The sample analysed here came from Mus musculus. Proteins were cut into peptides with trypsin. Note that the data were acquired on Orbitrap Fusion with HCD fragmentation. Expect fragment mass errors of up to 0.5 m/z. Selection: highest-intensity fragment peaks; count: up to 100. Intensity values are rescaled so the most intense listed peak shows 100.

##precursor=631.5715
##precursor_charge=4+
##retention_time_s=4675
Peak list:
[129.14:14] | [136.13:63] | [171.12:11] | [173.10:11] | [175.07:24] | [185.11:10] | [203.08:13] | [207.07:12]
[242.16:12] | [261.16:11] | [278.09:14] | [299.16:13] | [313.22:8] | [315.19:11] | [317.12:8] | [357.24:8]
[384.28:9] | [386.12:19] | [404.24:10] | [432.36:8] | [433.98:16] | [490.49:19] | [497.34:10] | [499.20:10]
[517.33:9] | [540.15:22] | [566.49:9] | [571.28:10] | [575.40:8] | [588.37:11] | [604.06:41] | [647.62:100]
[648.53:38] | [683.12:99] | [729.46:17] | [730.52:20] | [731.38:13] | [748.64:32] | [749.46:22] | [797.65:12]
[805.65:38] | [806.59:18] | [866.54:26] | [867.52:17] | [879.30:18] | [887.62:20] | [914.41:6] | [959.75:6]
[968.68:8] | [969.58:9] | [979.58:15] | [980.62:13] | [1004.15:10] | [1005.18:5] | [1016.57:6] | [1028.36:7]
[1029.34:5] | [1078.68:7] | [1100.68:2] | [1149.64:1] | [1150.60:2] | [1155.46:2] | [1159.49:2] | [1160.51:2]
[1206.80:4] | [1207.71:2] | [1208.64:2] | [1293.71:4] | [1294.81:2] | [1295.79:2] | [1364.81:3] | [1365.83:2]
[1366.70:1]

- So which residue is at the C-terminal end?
  Arginine (R)

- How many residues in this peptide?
  Residues: 23.

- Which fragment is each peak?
  m/z 136.13: immonium Y
m/z 175.07: y1
m/z 185.11: b2-H2O
m/z 203.08: b2
m/z 299.16: b3-H2O
m/z 317.12: b3
m/z 386.12: b4-H2O
m/z 404.24: b4
m/z 432.36: y3
m/z 433.98: y7 2+
m/z 490.49: y8 2+
m/z 499.20: b5-H2O
m/z 517.33: b5
m/z 540.15: y9 2+
m/z 571.28: b6-NH3
m/z 575.40: y10 2+
m/z 588.37: b6
m/z 604.06: y11 2+
m/z 647.62: y12 2+
m/z 683.12: y13 2+
m/z 729.46: y6
m/z 748.64: y14 2+
m/z 805.65: y15 2+
m/z 866.54: y7
m/z 867.52: y7 M+1
m/z 914.41: b8
m/z 968.68: y17 2+
m/z 979.58: y8
m/z 1004.15: y18 2+
m/z 1028.36: b9
m/z 1029.34: b9 M+1
m/z 1078.68: y9
m/z 1149.64: y10
m/z 1159.49: b10
m/z 1160.51: b10 M+1
m/z 1206.80: y11
m/z 1207.71: y11 M+1
m/z 1293.71: y12
m/z 1294.81: y12 M+1
m/z 1364.81: y13
m/z 1365.83: y13 M+1

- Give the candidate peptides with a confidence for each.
  DSNSLAYYNMASGAVIHLALKER
Confidence: 0.99

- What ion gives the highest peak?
  The ion at m/z 647.62 is y12 2+, corresponding to the last 12 residues (SGAVIHLALKER), charge 2+.

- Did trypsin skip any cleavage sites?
  1 missed: after K21.

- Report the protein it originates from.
  Splicing factor 3A subunit 1 (Sf3a1, Q8K4Z5), residues 764 to 786.